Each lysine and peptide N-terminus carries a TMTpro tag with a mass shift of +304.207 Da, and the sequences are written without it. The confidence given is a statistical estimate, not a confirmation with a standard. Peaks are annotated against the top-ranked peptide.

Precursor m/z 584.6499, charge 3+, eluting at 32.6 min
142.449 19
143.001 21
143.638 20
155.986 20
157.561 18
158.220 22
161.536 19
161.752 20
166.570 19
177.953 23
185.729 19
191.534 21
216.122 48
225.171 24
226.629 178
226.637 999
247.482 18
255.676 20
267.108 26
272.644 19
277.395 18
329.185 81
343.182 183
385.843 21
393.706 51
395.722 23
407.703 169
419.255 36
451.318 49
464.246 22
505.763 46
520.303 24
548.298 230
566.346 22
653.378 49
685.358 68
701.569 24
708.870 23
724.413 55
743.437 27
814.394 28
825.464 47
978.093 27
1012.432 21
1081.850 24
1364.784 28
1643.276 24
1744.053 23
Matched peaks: 548.298 b2 | 343.182 b3++ | 407.703 b4++ | 685.358 b3 | 724.413 y4 | 653.378 y3 | 451.318 y1 | 825.464 y5 | 505.763 b6-H2O++ | 419.255 b1 | 814.394 b4 | 520.303 a2 | 464.246 b5++ | 566.346 y2
Suggested sequence: NEHELTASDK
Confidence: 0.99
Modified residues: only the fixed ones; Monoisotopic mass: 1750.9347 Da; Error: -3.9 ppm; Cleavages seen: 9 of 9; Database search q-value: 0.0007; Protein match: Titin (Ttn, A2ASS6); Location: 6348-6357; Residues whose order the peaks leave open: none

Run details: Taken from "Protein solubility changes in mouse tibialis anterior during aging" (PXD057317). Origin (species): Mus musculus. Recorded for this sample: material: tibialis anterior muscle; fraction: 42. Protein digestion was performed with trypsin. These are HCD spectra acquired on Orbitrap Exploris 480.